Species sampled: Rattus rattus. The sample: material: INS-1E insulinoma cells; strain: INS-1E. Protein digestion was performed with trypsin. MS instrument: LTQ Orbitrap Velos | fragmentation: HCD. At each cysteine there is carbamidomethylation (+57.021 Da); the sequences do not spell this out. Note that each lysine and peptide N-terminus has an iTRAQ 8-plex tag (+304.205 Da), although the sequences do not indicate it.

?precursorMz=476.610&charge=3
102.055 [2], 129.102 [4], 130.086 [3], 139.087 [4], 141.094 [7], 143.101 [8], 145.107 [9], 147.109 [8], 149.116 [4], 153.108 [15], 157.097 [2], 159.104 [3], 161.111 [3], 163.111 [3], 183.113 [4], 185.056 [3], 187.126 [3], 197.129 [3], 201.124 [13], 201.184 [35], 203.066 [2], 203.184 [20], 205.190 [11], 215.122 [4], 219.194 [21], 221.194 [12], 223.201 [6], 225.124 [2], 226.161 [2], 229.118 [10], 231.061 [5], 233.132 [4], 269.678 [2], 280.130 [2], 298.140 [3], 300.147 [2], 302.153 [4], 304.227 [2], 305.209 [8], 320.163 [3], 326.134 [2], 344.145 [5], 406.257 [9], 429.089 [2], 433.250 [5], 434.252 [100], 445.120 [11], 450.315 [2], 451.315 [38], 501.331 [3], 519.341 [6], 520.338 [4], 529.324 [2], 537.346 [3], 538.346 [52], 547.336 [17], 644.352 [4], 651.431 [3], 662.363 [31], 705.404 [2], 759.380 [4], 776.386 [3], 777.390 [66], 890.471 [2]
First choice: ELDDLSK - 99%
Mods: only the fixed ones; Molecular formula: C48[13C]14H106N14[15N]2O21; Monoisotopic mass: 1426.8129 Da; Backbone bonds with an ion: 6 of 6; Observed mass: 1426.808 Da; Order not fixed by the main ion series: none
Peak annotations:
- 434.252: b1
- 777.390: b4
- 538.346: y2
- 451.315: y1
- 662.363: b3
- 547.336: b2
- 201.124: int LS
- 229.118: int LD
- 406.257: a1
- 305.209: intact tag
- 519.341: a2
- 231.061: int DD
- 344.145: int LDD
- 759.380: b4-H2O
- 644.352: b3-H2O
- 520.338: y2-H2O
- 183.113: int LS-H2O
- 651.431: y3
- 529.324: b2-H2O
- 269.678: y2^2
- 203.066: int DD-CO
- 226.161: y1^2
- 890.471: b5
- 102.055: imm(E)